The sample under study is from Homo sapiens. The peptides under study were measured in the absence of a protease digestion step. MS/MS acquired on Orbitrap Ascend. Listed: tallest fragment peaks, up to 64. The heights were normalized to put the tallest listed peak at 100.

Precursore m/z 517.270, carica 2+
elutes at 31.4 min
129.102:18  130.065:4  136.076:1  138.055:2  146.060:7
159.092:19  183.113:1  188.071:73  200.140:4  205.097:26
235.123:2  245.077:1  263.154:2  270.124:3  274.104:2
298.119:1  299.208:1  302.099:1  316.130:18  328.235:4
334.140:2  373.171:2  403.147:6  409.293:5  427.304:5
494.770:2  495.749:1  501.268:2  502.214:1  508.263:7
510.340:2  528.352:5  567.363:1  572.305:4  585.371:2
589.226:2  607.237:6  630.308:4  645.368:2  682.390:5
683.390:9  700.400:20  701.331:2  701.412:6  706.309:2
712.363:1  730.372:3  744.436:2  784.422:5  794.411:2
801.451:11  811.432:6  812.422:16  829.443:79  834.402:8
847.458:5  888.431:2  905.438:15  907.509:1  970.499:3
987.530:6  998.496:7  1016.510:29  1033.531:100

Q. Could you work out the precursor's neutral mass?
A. Take the m/z, subtract 1.00728, multiply what remains by 2, and you get 1032.525 Da.

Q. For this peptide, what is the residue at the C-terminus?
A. The residue is tryptophan (W).

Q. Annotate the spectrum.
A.
| m/z | ion |
|---|---|
| 205.097 | y1 |
| 334.140 | y2 |
| 607.237 | y5 |
| 706.309 | y6 |
| 834.402 | y7 |
| 905.438 | y8 |
| 200.140 | b2 |
| 328.235 | b3 |
| 427.304 | b4 |
| 528.352 | b5 |
| 585.371 | b6 |
| 700.400 | b7 |
| 829.443 | b8 |
| 316.130 | y2-H2O |
| 589.226 | y5-H2O |
| 183.113 | b2-NH3 |
| 409.293 | b4-H2O |
| 510.340 | b5-H2O |
| 567.363 | b6-H2O |
| 682.390 | b7-H2O |
| 811.432 | b8-H2O |
| 812.422 | b8-NH3 |
| 801.451 | a8 |
| 508.263 | precursor-H2O²⁺ |
| 1033.531 | precursor |
| 245.077 | DE internal |
| 274.104 | TGD internal |
| 299.208 | AKV internal |
| 302.099 | GDE internal |
| 373.171 | VTGD internal |
| 403.147 | TGDE internal |
| 159.092 | Imm-W |

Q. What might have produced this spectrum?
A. KAKVTGDEW
Estimated confidence: almost certain, 99%

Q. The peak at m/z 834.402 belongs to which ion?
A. m/z 834.402 corresponds to y7, i.e. the last 7 residues (KVTGDEW), charge 1+.